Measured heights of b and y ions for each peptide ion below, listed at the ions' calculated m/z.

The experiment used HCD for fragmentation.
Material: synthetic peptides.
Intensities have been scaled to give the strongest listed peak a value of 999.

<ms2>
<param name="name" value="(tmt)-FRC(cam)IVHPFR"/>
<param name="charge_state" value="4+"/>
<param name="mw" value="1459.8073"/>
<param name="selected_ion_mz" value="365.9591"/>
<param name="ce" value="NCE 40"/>
<peak_mz>175.119 210.124 267.173 278.653 322.187 347.189 377.239 403.731 419.240 453.265 533.340 556.299 655.367 693.370 806.454 905.523</peak_mz>
<ab>779 210 639 20 999 629 120 140 490 30 140 40 20 60 80 10</ab>
<ion>"y1+" "y3++" "b2++" "y4++" "y2+" "b3++" "b1+" "b4++" "y3+" "b5++" "b2+" "y4+" "y5+" "b3+" "b4+" "b5+"</ion>
</ms2>

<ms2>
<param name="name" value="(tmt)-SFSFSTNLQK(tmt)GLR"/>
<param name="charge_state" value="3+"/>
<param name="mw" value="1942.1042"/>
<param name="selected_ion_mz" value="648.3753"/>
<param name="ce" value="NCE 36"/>
<peak_mz>175.119 288.203 317.202 345.224 351.745 415.774 464.271 472.316 529.338 551.303 579.861 623.377 696.912 698.371 702.482 740.428 785.403 799.951 813.962 828.461 830.541 885.004 943.625 1000.494 1057.668 1113.578 1158.716 1241.636 1245.748 1392.816</peak_mz>
<ab>999 70 569 300 120 70 320 340 200 629 140 150 190 579 80 490 450 240 529 410 240 959 160 619 180 220 110 90 250 120</ab>
<ion>"y1+" "y2+" "b1+" "y3+" "y4++" "y5++" "b2+" "y6++" "y7++" "b3+" "y8++" "y9++" "y10++" "b4+" "y4+" "y11++" "b5+" "b10++" "y12++" "b11++" "y5+" "b12++" "y6+" "b7+" "y7+" "b8+" "y8+" "b9+" "y9+" "y10+"</ion>
</ms2>

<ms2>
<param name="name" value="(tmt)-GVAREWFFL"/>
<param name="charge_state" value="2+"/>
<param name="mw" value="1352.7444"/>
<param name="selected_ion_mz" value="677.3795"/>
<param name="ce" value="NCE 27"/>
<peak_mz>132.102 279.170 287.192 307.203 371.724 386.260 426.239 457.297 464.764 538.298 611.832 613.398 742.441 928.520 968.499 1067.567 1075.589</peak_mz>
<ab>30 300 50 40 220 60 30 20 120 380 999 30 40 30 50 40 80</ab>
<ion>"y1+" "y2+" "b1+" "b4++" "b5++" "b2+" "y3+" "b3+" "b6++" "b7++" "b8++" "b4+" "b5+" "b6+" "y7+" "y8+" "b7+"</ion>
</ms2>

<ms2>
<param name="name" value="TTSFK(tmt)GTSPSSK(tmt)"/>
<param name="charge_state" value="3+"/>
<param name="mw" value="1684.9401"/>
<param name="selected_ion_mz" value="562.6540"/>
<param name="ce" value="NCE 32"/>
<peak_mz>203.103 275.674 324.200 367.716 376.276 426.245 463.308 476.769 520.285 550.340 625.379 647.393 698.914 734.425 742.430 794.461 835.472 851.482 892.494 952.530 1039.562</peak_mz>
<ab>120 20 470 150 100 30 190 20 40 270 210 999 80 420 260 40 50 50 120 90 110</ab>
<ion>"b2+" "y3++" "y4++" "y5++" "y1+" "b6++" "y2+" "b7++" "b8++" "y3+" "y8++" "y4+" "y9++" "y5+" "y10++" "b5+" "y6+" "b6+" "y7+" "b7+" "b8+"</ion>
</ms2>

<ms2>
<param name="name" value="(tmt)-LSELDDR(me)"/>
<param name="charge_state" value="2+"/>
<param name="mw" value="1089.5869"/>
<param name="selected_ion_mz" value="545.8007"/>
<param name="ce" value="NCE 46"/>
<peak_mz>189.135 304.162 343.254 419.188 430.286 532.273 559.329 672.413 748.347 787.440 902.467</peak_mz>
<ab>999 889 160 20 150 40 260 40 40 60 20</ab>
<ion>"y1+" "y2+" "b1+" "y3+" "b2+" "y4+" "b3+" "b4+" "y6+" "b5+" "b6+"</ion>
</ms2>